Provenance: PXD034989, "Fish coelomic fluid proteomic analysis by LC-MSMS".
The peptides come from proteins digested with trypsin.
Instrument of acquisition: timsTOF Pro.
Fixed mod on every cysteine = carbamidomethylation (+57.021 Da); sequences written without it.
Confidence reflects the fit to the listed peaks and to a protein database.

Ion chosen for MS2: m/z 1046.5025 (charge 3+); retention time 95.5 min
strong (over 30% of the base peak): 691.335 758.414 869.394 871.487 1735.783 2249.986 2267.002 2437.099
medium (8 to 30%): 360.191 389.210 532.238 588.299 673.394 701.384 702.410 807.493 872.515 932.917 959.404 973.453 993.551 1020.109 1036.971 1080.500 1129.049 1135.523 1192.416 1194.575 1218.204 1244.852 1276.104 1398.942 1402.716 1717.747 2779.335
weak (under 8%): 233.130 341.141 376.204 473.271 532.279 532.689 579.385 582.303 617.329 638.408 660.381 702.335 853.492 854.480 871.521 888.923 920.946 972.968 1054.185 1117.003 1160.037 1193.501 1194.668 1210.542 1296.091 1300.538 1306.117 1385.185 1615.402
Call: M(ox)VILDIGLPTGFEPENSDLEM(ox)LTNSVDR (0.90)
Modified residues: oxidation on M1 and oxidation on M21 | Calculated mass: 3136.4944 Da | Precursor error: -2.8 ppm | Intensity explained: 61% | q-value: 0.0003 | Protein: Complement C3-like (LOC113065133, A0A6P6M5W1) | Residues: 1459-1486 | Residues the ladder does not order: M1-I3, P9-F12, P14-L19, E20-L22, T23-S25, V26-R28
Peak identities:
- 389.210: y3
- 691.335: y6
- 1080.500: y9
- 1735.783: y15
- 932.917: y16^2
- 2267.002: y20
- 2437.099: y22
- 360.191: b3
- 473.271: b4
- 588.299: b5
- 701.384: b6
- 758.414: b7
- 871.487: b8
- 1402.716: b13
- 532.238: y9-NH3^2
- 1717.747: y15-H2O
- 2249.986: y20-NH3
- 1210.542: y22-NH3^2
- 807.493: b8-CH4SO
- 853.492: b8-H2O
- 673.394: a6
- 341.141: internal PEN